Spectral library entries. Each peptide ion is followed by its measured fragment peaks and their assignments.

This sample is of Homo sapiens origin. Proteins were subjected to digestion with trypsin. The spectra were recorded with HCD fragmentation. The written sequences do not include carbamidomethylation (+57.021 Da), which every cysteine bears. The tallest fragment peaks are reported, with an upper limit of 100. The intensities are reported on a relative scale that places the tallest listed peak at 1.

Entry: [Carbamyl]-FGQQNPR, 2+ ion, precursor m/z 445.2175
(101.071,0.111) = immonium Q;(103.055,0.019);(112.087,0.015) = immonium R-NH3;(120.081,1.000) = immonium F;(120.095,0.019);(127.087,0.027);(129.066,0.019);(129.102,0.051);(130.065,0.016);(130.086,0.023);
(133.061,0.018);(136.076,0.025);(137.117,0.027);(142.123,0.015);(146.060,0.017);(147.113,0.122);(149.045,0.026);(155.127,0.021);(155.154,0.026);(158.092,0.024) = y1-NH3;
(159.092,0.126);(163.087,0.572) = a1;(167.055,0.065);(167.082,0.015);(169.061,0.017);(171.149,0.122);(173.092,0.033);(173.129,0.030);(175.087,0.015);(175.119,0.114) = y1;
(177.102,0.063);(183.149,0.044);(185.127,0.045);(186.087,0.043) = int. GQ;(187.086,0.027);(190.119,0.016);(191.081,0.194) = b1;(199.144,0.058);(201.123,0.045);(203.081,0.014);
(205.097,0.122);(211.144,0.039);(221.092,0.025);(222.124,0.039);(225.043,0.017);(231.077,0.028);(240.098,0.024);(243.108,0.022) = int. QN;(246.145,0.029);(248.103,0.073) = b2;
(255.145,0.051) = y2-NH3;(257.124,0.015) = int. QQ;(260.124,0.035);(265.058,0.017);(265.129,0.035);(272.172,0.307) = y2;(277.150,0.026);(290.663,0.026);(296.183,0.016);(296.197,0.016);
(300.133,0.025);(305.161,0.015);(312.664,0.094);(314.146,0.022) = int. GQQ;(321.670,0.060) = y5^2;(332.662,0.015);(333.156,0.080);(333.192,0.110);(341.017,0.037);(341.666,0.036) = y6-NH3^2;
(345.172,0.015);(350.180,0.035) = y6^2;(354.141,0.018);(359.028,0.340);(359.135,0.032) = b3-NH3;(369.188,0.022) = y3-NH3;(376.161,0.019) = b3;(386.215,0.216) = y3;(388.179,0.066);(392.690,0.017);
(399.271,0.017);(400.275,0.161);(415.200,0.068);(423.715,0.166);(429.089,0.043);(461.214,0.019);(497.246,0.031) = y4-NH3;(500.249,0.020);(511.298,0.032);(514.273,0.365) = y4;
(521.318,0.042);(533.317,0.032);(591.360,0.055);(608.277,0.016);(619.294,0.029);(625.307,0.035) = y5-NH3;(642.332,0.153) = y5;(682.326,0.106) = y6-NH3;(689.338,0.016);(699.353,0.831) = y6
P(correct): 99%

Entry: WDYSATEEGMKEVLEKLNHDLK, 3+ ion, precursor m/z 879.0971
(115.054,0.039);(129.103,0.251) = y1-H2O;(130.066,0.282);(130.086,0.073) = y1-NH3;(132.081,0.123);(136.076,0.197) = immonium Y;(147.113,0.153) = y1;(159.092,0.482) = immonium W;(170.060,0.107);(202.087,0.103);
(214.098,0.135);(215.082,0.048);(240.134,0.040);(242.187,0.112) = y2-H2O;(248.107,0.045);(251.103,0.071) = int. YS;(257.092,0.040);(260.197,0.931) = y2;(274.119,0.096) = a2;(285.087,0.780);
(302.114,1.000) = b2;(304.129,0.061);(310.119,0.043);(375.228,0.099) = y3;(419.158,0.065);(420.157,0.114);(434.256,0.052) = y7^2;(437.175,0.040);(442.173,0.092);(448.150,0.078);
(465.178,0.281) = b3;(480.222,0.046) = int. LNHD;(507.190,0.048);(512.283,0.094) = y4;(517.172,0.040);(534.205,0.080) = b4-H2O;(535.184,0.082);(552.211,0.088) = b4;(555.322,0.045) = y9^2;(559.323,0.037);
(595.254,0.071) = a5;(604.857,0.088) = y10^2;(605.239,0.079) = b5-H2O;(605.347,0.060);(608.317,0.052) = y5-H2O;(609.311,0.040);(623.245,0.099) = b5;(626.328,0.181) = y5;(706.289,0.060) = b6-H2O;(722.389,0.043) = y6-NH3;
(739.412,0.222) = y6;(773.057,0.064);(773.401,0.047);(778.728,0.307) = y20^3;(817.075,0.048) = y21^3;(824.397,0.043);(827.455,0.177) = y14^2;(830.403,0.041);(835.328,0.039) = b7-H2O;(850.451,0.061);
(867.414,0.088);(867.513,0.081) = y7;(867.750,0.182);(868.533,0.037);(873.096,0.211) = precursor-H2O^3;(873.423,0.970) = precursor-NH3^3;(882.973,0.044) = y15-H2O^2;(883.467,0.061) = y15-NH3^2;(891.978,0.167) = y15^2;(913.443,0.037);
(947.491,0.053) = y16-H2O^2;(947.990,0.073) = y16-NH3^2;(956.495,0.203) = y16^2;(996.550,0.124) = y8;(998.004,0.058);(998.518,0.128) = y17-NH3^2;(999.006,0.082);(1005.477,0.044) = b17^2;(1007.022,0.485) = y17^2;(1013.003,0.041);
(1034.033,0.103) = y18-NH3^2;(1037.994,0.073);(1042.543,0.358) = y18^2;(1077.053,0.098) = y19-H2O^2;(1086.055,0.689) = y19^2;(1094.547,0.049);(1095.529,0.038);(1109.633,0.129) = y9;(1158.583,0.094) = y20-H2O^2;(1167.589,0.648) = y20^2;
(1169.623,0.050);(1180.040,0.172) = b20-NH3^2;(1188.548,0.410) = b20^2;(1208.718,0.053);(1216.607,0.086);(1217.081,0.079);(1225.113,0.182) = y21^2;(1225.600,0.286);(1237.080,0.071);(1245.098,0.130) = b21^2
P(correct): 99%

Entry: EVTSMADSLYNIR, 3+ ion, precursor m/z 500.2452
(101.072,0.059);(102.056,0.097) = a1;(104.054,0.176) = immonium M;(110.072,0.117);(120.081,0.222);(127.087,0.027);(129.103,0.208);(130.065,0.034);(130.087,0.094);(136.076,0.381) = immonium Y;
(143.082,0.075);(143.118,0.040);(147.113,0.150);(155.082,0.035);(155.119,0.027);(157.098,0.027);(157.134,0.048);(158.093,0.032) = y1-NH3;(159.092,0.028);(159.113,0.056);
(161.093,0.041) = int. TS-CO;(171.077,0.047) = int. TS-H2O;(173.129,0.240);(175.120,0.211) = y1;(183.113,0.208);(183.150,0.037);(185.129,0.039);(185.165,0.047);(186.124,0.030);(187.072,0.033) = int. AD;
(187.108,0.051);(187.145,0.095);(189.088,0.038) = int. TS;(191.086,0.052) = int. SM-CO;(199.181,0.036);(200.140,0.048) = int. NI-CO;(201.124,0.299) = a2;(211.108,0.055) = b2-H2O;(211.145,0.045);(213.088,0.043);
(215.140,0.060);(219.081,0.060) = int. SM;(228.135,0.041) = int. NI;(229.119,0.078) = b2;(241.083,0.030);(242.150,0.036);(253.094,0.038);(258.110,0.036);(260.198,0.039);(261.089,0.027);
(270.145,0.070) = int. VTS-H2O;(271.177,0.059) = y2-NH3;(278.115,0.071) = int. YN;(288.157,0.027) = int. VTS;(288.203,0.083) = y2;(300.120,0.034);(302.118,0.041);(312.156,0.093) = b3-H2O;(317.220,0.027);(342.130,0.030);
(354.166,0.034);(363.167,0.060);(369.214,0.058);(381.178,0.110);(385.220,0.056) = y3-NH3;(387.156,0.032);(399.188,0.095) = b4-H2O;(400.730,0.028);(402.247,0.310) = y3;(405.145,0.044) = int. SMAD;
(429.161,0.040);(454.231,0.027);(455.210,0.027);(471.295,0.032);(472.243,0.034);(483.207,0.035);(506.193,0.030);(512.219,0.060);(530.230,0.065) = b5-H2O;(533.294,0.036);
(535.293,0.040);(548.285,0.041) = y4-NH3;(559.323,0.027);(565.311,1.000) = y4;(600.337,0.045);(601.276,0.041);(664.335,0.058);(678.395,0.155) = y5;(703.402,0.030);(704.386,0.028);
(731.379,0.037);(765.428,0.154) = y6;(796.379,0.032);(800.452,0.035);(817.469,0.053);(880.455,0.110) = y7;(884.448,0.047);(888.507,0.028);(933.480,0.041) = y8-H2O;(951.492,0.080) = y8
P(correct): 99%

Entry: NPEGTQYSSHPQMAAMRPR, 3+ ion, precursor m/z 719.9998
(102.055,0.081) = immonium E;(110.071,0.252) = immonium H;(129.102,0.463);(130.086,0.148);(137.116,0.073);(147.112,0.237);(184.107,0.089) = a2;(195.075,0.255) = b2-NH3;(199.107,0.105);(212.102,0.299) = b2;
(225.097,0.066);(226.117,0.107);(227.101,0.085);(228.133,0.123);(231.123,0.096);(243.144,0.103);(282.107,0.064);(306.107,0.114);(307.091,0.103);(317.217,0.160);
(323.134,0.080) = b3-H2O;(324.117,0.251) = b3-NH3;(341.143,0.164) = b3;(425.217,0.062);(436.270,0.105);(446.259,0.125);(456.742,0.098);(475.275,0.124);(480.736,0.074);(499.219,0.065);
(500.261,0.115);(507.739,0.065);(516.249,0.099);(524.766,0.168);(529.271,0.397) = y9^2;(572.795,0.073);(575.300,0.068);(597.794,0.079) = y10^2;(598.301,0.093) = y10^2+i;(599.397,0.110);
(602.298,0.088);(606.951,0.064);(624.821,0.072);(638.623,0.066);(641.316,0.105) = y11^2;(643.633,0.153);(644.996,0.211);(667.344,0.113);(670.308,0.091);(675.978,0.086);
(676.315,0.175) = y12-NH3^2;(681.982,0.565) = y18^3;(683.000,0.353);(684.832,0.440) = y12^2;(685.331,0.443) = y12^2+i;(687.007,0.073);(688.385,0.124);(688.976,0.146);(694.644,0.201);(702.644,0.108);
(703.308,0.111);(708.324,0.069);(708.651,0.218);(709.664,0.073);(713.994,0.085) = precursor-H2O^3;(714.327,0.215) = precursor-NH3^3;(714.691,0.206);(715.031,0.402);(766.361,0.581) = y13^2;(775.416,0.304);
(777.402,0.073);(821.875,0.100) = y14-NH3^2;(822.386,0.120);(830.391,0.398) = y14^2;(834.415,0.182);(849.417,0.096);(857.924,0.066);(880.913,0.247) = y15^2;(894.430,0.110);(900.418,0.111) = y16-H2O^2;
(900.923,0.202) = y16-H2O^2+i;(902.943,0.516);(909.425,1.000) = y16^2;(912.465,0.200);(922.449,0.086);(931.471,0.062);(931.981,0.089);(950.961,0.095);(951.469,0.129);(964.943,0.140) = y17-H2O^2;
(966.981,0.092);(967.495,0.112);(973.946,0.350) = y17^2;(981.494,0.076);(999.505,0.408);(1007.500,0.077);(1057.528,0.072) = y9;(1058.533,0.072) = y9+i;(1112.584,0.147);(1183.624,0.118)
P(correct): 99%

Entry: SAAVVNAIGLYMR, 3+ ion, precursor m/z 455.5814
(110.071,0.012);(115.086,0.011);(120.080,0.063);(129.101,0.013);(130.064,0.019);(131.081,0.187) = a2;(136.075,0.127) = immonium Y;(137.115,0.011);(141.065,0.010) = b2-H2O;(143.117,0.119) = int. AV-CO;
(157.132,0.036) = int. AI-CO;(158.092,0.042) = y1-NH3;(159.076,0.138) = b2;(159.090,0.013);(171.112,0.062) = int. AV;(171.148,0.020) = int. VV-CO;(174.068,0.013);(175.118,0.114) = y1;(185.091,0.020);(185.127,0.019) = int. AI;
(186.086,0.021) = int. NA;(197.127,0.011);(199.143,0.011) = int. VV;(201.122,0.018);(212.101,0.014) = b3-H2O;(214.117,0.041) = int. VN;(230.112,0.122) = b3;(234.122,0.021);(239.087,0.036);(240.132,0.013);
(242.148,0.014) = int. AAV;(249.158,0.011);(256.127,0.010);(267.114,0.022) = int. YM-CO;(270.179,0.014) = int. AVV;(271.649,0.016);(284.159,0.010);(285.154,0.053) = int. VNA;(289.130,0.053) = y2-NH3;(295.109,0.014) = int. YM;
(301.185,0.049) = a4;(306.157,0.046) = y2;(311.169,0.027) = b4-H2O;(313.184,0.020) = int. VVN;(326.144,0.012);(329.180,0.134) = b4;(334.175,0.048) = int. GLY;(339.164,0.011);(344.154,0.014);(353.218,0.017);
(356.192,0.014) = int. NAIG;(384.224,0.020) = int. AVVN;(398.161,0.018);(410.238,0.026) = b5-H2O;(415.189,0.026);(425.213,0.011);(426.195,0.016);(428.248,0.051) = b5;(443.225,0.016);(452.193,0.047) = y3-NH3;
(469.220,0.200) = y3;(471.215,0.016);(479.219,0.017);(480.298,0.013);(496.248,0.023);(497.229,0.044);(514.256,0.050);(523.323,0.017);(524.276,0.020) = b6-H2O;(525.270,0.026);
(526.287,0.011);(542.291,0.073) = b6;(568.307,0.013);(582.303,0.076) = y4;(595.318,0.025) = b7-H2O;(596.301,0.035) = b7-NH3;(613.327,0.115) = b7;(622.297,0.020) = y5-NH3;(639.324,1.000) = y5;(650.408,0.026);
(668.371,0.012);(684.371,0.014);(752.408,0.117) = y6;(823.444,0.039) = y7;(931.114,0.012);(932.453,0.026);(933.778,0.025);(937.485,0.047) = y8;(1036.550,0.017) = y9
P(correct): 99%